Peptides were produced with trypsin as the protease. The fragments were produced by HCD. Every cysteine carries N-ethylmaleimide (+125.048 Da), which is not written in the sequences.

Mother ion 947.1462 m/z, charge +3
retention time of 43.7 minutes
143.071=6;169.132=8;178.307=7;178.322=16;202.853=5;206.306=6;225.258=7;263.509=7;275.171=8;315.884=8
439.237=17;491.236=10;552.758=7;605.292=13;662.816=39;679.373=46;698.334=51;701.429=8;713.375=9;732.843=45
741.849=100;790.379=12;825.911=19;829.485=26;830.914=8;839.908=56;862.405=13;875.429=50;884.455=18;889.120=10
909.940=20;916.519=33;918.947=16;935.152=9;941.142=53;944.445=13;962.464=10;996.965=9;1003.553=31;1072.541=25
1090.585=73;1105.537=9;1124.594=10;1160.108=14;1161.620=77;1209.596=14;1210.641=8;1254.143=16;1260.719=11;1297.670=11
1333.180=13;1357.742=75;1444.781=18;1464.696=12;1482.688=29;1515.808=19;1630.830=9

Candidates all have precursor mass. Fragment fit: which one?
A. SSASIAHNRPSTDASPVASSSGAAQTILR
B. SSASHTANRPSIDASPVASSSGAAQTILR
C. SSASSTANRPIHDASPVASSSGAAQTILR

C fits best.

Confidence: 99%
Labelled peaks: y6 (701.429), y8 (829.485), y9 (916.519), y10 (1003.553), y11 (1090.585), y12 (1161.620), y14 (1357.742), y14 2+ (679.373), y15 (1444.781), y16 (1515.808), y17 (1630.830), y18 2+ (884.455), y22 2+ (1124.594), y23 2+ (1160.108), y24 2+ (1210.641), y25 2+ (1254.143), y26 2+ (1297.670), b9 (862.405), b11 (1072.541), b12 (1209.596), b12 2+ (605.292), b13 2+ (662.816), b14 2+ (698.334), b15 (1482.688), b15 2+ (741.849), b16 2+ (790.379), b17 2+ (839.908), b18 2+ (875.429), b19 2+ (918.947), b20 2+ (962.464), b24 2+ (1105.537), b28 2+ (1333.180), b15-H2O (1464.696), b15-H2O 2+ (732.843), b17-H2O 2+ (830.914), b19-H2O 2+ (909.940), b21-H2O 2+ (996.965), prec-H2O 3+ (941.142), int ANRP (439.237)